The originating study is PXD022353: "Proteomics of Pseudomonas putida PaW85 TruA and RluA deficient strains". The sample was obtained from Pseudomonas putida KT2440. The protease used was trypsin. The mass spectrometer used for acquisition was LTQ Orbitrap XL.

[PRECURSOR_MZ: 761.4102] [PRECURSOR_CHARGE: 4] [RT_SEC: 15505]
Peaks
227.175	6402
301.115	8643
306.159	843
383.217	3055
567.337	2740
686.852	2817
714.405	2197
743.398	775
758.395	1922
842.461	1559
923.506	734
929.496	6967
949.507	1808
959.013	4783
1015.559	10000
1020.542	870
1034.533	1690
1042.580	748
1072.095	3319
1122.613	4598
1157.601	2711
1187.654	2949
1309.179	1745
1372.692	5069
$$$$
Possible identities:
1) LIAEGDAETILANELVKEVYLGHEFRL, probability 0.90
PTMs: none
Precursor mass error: +1.4 ppm
Share of listed intensity explained: 42%
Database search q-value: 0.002
Source protein: Lipopolysaccharide export system ATP-binding protein LptB (lptB, P20162)
Position in protein: 113-139
Protein's organism: Pseudomonas putida
Precursor neutral mass: 3041.612 Da
Residues the ladder does not order: A3-E8, N13-V19, Y20-L21, G22-L27
Fragment annotation:
| m/z | ion |
|---|---|
| 758.395 | y6 |
| 1034.533 | y8 +YL |
| 923.506 | y15(2+) |
| 959.013 | y16(2+) +A |
| 1015.559 | y17(2+) +L |
| 1072.095 | y18(2+) +I |
| 1122.613 | y19(2+) +T |
| 227.175 | b2 +LI |